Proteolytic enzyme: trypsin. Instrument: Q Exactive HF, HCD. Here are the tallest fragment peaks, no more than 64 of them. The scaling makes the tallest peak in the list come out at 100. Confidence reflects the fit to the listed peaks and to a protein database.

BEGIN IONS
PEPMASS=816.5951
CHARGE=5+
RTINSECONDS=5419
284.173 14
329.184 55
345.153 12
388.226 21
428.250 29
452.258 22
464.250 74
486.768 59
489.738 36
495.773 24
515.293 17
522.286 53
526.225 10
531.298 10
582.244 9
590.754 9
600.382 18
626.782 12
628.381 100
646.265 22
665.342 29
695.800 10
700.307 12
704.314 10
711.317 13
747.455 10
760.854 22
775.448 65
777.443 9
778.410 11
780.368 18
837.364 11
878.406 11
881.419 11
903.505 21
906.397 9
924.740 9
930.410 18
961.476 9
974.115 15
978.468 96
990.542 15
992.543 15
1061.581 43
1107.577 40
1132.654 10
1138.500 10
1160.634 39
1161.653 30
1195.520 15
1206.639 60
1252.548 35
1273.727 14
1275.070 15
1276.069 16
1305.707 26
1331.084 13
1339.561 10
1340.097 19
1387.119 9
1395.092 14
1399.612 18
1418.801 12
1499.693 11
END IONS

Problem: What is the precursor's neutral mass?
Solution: 4077.939 Da, the result of (m/z minus 1.00728) times 5.

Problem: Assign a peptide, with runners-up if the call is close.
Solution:
- RAVTSLFQSAVIQESGSTTHHEVDVFGGC(+57.02)PTDFSFHK (0.99)

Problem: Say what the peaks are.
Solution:
284.17	y2
665.34	y5
780.37	y6
881.42	y7
978.47	y8
489.74	y8++
1138.50	y9
1195.52	y10
1252.55	y11
626.78	y11++
1399.61	y12
700.31	y12++
1275.07	y23++
515.29	b5
628.38	b6
775.45	b7
388.23	b7++
903.51	b8
452.26	b8++
990.54	b9
495.77	b9++
1061.58	b10
531.30	b10++
1160.63	b11
1273.73	b12
1331.08	y24-NH3++
1395.09	y25-NH3++
486.77	b9-H2O++
522.29	b10-H2O++
600.38	a6
747.46	a7
1132.65	a11

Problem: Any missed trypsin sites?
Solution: Missed sites: 1, after R1.

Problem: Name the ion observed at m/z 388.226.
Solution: m/z 388.226 = b7++; the first 7 residues (RAVTSLF), charge 2+.

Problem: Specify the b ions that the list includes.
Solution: b5, b6, b7, b8, b9, b10, b11 and b12.